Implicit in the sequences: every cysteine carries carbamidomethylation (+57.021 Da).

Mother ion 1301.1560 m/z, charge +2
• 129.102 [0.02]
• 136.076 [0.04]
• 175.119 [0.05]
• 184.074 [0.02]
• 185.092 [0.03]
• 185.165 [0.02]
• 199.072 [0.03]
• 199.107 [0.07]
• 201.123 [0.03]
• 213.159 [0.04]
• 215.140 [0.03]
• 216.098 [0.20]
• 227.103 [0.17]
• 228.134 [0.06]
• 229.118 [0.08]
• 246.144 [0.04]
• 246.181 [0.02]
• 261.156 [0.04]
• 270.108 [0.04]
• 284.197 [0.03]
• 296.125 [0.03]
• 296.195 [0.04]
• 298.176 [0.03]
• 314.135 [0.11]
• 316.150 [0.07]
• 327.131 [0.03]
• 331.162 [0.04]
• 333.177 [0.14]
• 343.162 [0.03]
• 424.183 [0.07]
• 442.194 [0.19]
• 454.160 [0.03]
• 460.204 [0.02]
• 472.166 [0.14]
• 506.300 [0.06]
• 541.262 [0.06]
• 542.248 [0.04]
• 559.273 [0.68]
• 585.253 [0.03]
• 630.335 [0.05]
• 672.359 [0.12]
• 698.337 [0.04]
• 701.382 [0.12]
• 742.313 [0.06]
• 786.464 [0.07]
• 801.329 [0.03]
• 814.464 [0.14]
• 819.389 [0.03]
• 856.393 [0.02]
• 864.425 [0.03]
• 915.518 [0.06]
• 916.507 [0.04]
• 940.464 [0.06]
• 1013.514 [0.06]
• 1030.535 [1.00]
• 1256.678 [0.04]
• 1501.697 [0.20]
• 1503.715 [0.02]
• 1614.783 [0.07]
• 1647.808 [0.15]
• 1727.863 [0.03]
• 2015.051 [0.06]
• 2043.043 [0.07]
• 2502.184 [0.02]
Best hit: RVCTLAITDPGDSDIITTLPESQV [99%]
PTMs: only the fixed ones; Monoisotopic mass: 2600.3003 Da; Mass error: -1.1 ppm; Matched intensity: 77%; Cleavages seen: 12 of 23; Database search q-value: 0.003; Observed mass: 2600.297 Da; Order not fixed by the main ion series: R1-L5, P10-D14, P20-E21, Q23-V24
Fragment matches: 1030.535 is b9, 559.273 is y5, 1501.697 is b14, 216.098 is int(SQ), 442.194 is int(PESQ), 227.103 is int(PE), 472.166 is int(PGDSD), 333.177 is y3, 814.464 is b7, 701.382 is b6, 672.359 is y6, 314.135 is int(TDP), 229.118 is y2-NH3, 2043.043 is b19, 786.464 is a7, 316.150 is y3-NH3, 1614.783 is b15, 199.107 is int(PE-CO), 228.134 is y2-H2O, 915.518 is b8, 2015.051 is a19, 541.262 is y5-H2O, 1013.514 is b9-NH3, 630.335 is b5, 270.108 is int(DPG), 542.248 is y5-NH3, 246.144 is y2, 296.125 is int(TDP-H2O), 864.425 is b16^2, 585.253 is int(PGDSDI), 1727.863 is b16, 215.140 is int(TL)

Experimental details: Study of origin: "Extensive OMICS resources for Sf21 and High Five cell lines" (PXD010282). The study covers Spodoptera frugiperda and Trichoplusia ni. Sample conditions: strain: Sf21; material: cells; extract: tryptic peptides, high pH reversed-phase prefractionated; method: MaxQuant Andromeda peak list, HCD FTMS. Proteins were cut into peptides with trypsin. These are deconvoluted peaks, so an ion of higher charge, the precursor included, can appear at its 1+ m/z.